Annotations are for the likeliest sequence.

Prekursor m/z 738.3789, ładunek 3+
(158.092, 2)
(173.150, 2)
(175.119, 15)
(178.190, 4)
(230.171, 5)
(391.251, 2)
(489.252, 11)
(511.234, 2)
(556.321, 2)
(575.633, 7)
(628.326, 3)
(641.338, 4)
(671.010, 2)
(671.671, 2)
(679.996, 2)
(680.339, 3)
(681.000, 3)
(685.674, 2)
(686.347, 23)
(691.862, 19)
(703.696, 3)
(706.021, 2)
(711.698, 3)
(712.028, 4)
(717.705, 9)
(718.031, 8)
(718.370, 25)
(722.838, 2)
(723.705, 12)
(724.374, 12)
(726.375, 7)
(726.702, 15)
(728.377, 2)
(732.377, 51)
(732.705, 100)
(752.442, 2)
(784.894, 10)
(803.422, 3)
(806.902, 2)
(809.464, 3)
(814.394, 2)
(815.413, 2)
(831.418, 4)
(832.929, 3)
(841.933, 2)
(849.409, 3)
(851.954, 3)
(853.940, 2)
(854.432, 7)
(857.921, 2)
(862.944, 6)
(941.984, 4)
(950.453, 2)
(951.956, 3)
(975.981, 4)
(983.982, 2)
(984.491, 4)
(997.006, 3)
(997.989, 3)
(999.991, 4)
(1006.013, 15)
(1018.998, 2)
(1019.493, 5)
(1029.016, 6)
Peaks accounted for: nothing assigned
Match: none found
Neutral mass: 2212.115 Da

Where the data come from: The analysed material came from Homo sapiens. Peptides were generated by digestion with trypsin. Acquisition details: instrument Q Exactive, fragmentation HCD.